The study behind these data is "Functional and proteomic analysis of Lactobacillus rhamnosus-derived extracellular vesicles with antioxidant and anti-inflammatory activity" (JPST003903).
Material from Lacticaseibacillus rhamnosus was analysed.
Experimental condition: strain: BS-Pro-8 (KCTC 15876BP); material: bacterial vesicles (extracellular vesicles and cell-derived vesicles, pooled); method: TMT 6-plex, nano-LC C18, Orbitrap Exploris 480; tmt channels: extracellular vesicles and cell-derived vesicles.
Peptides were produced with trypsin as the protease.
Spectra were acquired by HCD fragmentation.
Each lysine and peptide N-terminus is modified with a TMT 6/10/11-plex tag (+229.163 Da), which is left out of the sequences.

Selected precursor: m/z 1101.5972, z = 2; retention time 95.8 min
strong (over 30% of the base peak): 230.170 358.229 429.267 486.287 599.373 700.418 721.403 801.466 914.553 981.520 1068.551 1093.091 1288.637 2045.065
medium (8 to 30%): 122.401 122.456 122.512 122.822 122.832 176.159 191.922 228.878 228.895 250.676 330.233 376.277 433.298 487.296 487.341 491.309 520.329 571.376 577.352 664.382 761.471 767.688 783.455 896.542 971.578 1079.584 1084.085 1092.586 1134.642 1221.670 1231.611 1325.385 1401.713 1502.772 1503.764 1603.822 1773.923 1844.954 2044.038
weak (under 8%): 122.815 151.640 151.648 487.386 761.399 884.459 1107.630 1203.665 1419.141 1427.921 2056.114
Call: QAGITTIGYSPYGSGSGK
Assignment confidence: near certain
Mods: only the fixed ones | Elemental formula: C92[13C]8H158N22[15N]2O31 | Calculated monoisotopic mass: 2201.1734 Da | Cleavages seen: 17 of 17 | Residues whose order the peaks leave open: none
Assigned peaks: y1 (376.277), y2 (433.298), y3 (520.329), y4 (577.352), y5 (664.382), y6 (721.403), y7 (884.459), y8 (981.520), y9 (1068.551), y10 (1231.611), y11 (1288.637), y12 (1401.713), y13 (1502.772), y14 (1603.822), y16 (1773.923), y17 (1844.954), b1 (358.229), b2 (429.267), b3 (486.287), b4 (599.373), b5 (700.418), b6 (801.466), b7 (914.553), b8 (971.578), b9 (1134.642), b10 (1221.670), b6-H2O (783.455), b7-H2O (896.542), b10-H2O (1203.665), a1 (330.233), a4 (571.376), p-H2O++ (1092.586), p-NH3++ (1093.091), cleaved tag (230.170), y13 M+1 (1503.764)